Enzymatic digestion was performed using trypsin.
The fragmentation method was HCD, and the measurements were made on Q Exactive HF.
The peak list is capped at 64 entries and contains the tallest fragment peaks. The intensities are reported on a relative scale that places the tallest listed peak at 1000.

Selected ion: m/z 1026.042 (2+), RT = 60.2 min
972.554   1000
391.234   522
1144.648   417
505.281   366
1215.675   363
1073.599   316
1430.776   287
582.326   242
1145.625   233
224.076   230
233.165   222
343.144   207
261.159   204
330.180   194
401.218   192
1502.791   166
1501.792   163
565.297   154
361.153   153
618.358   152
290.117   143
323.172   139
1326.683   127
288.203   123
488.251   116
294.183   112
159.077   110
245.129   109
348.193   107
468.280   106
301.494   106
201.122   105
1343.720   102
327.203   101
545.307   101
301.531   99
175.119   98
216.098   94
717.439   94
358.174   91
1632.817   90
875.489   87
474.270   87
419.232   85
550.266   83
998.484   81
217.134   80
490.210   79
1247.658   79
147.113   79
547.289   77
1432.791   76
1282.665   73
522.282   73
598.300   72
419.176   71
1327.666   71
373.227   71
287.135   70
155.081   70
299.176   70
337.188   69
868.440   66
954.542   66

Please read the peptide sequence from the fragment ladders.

The precursor is at m/z 1026.042, its charge is 2+, and its neutral mass is 2050.069 Da.

y series | from C-terminus | start H2O + H+ (19.018):
y1 147.113: +128.095 = K
y2 294.183: +147.070 = F
y3 391.234: +97.051 = P
y4 505.281: +114.047 = N
y5 618.358: +113.077 = L/I
y6 717.439: +99.081 = V
y8 875.489: +158.050 = a mass that would fit A + S, or G + T
y9 972.554: +97.065 = P
y10 1073.599: +101.045 = T
y11 1144.648: +71.049 = A
y12 1215.675: +71.027 = A
y13 1343.720: +128.045 = Q
y15 1501.792: +158.072 = a mass that would fit A + S, or G + T
y16 1632.817: +131.025 = M
MH+ exceeds the last y ion by 418.26, corresponding to residues not identified by this step

We read the b series from the N-terminus, starting from a proton (1.007):
b2 261.159: +260.152 = a mass that would fit F + L/I
b3 348.193: +87.034 = S
b4 419.232: +71.039 = A
b5 550.266: +131.034 = M

Result: [gap 260.152]SAM[gap 158.072]QAATP[gap 158.050]VLNPFK, incomplete where a mass is shown. Read L as L or I.

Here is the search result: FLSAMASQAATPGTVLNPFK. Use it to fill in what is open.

260.152 Da is FL, whose residues add up to 260.152.
158.072 Da is AS, whose residues add up to 158.069.
158.050 Da is GT, whose residues add up to 158.069.
The peptide's calculated mass is 2050.056 Da.

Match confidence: 99%
Ions assigned: 147.113: y1, 294.183: y2, 391.234: y3, 505.281: y4, 618.358: y5, 717.439: y6, 875.489: y8, 972.554: y9, 1073.599: y10, 1144.648: y11, 1215.675: y12, 1343.720: y13, 1430.776: y14, 1501.792: y15, 1632.817: y16, 261.159: b2, 348.193: b3, 419.232: b4, 550.266: b5, 373.227: y3-18, 488.251: y4-17, 954.542: y9-18, 1326.683: y13-17, 330.180: b3-18, 401.218: b4-18, 233.165: a2, 155.081: internal PG, 159.077: internal SA, 201.122: internal LS, 216.098: internal SQ, 217.134: internal PF-28, 245.129: internal PF, 287.135: internal ASQ, 290.117: internal SAM, 327.203: internal VLN, 358.174: internal ASQA, 361.153: internal SAMA, 468.280: internal PGTVL, 582.326: internal PGTVLN, 1502.791: y15 isotope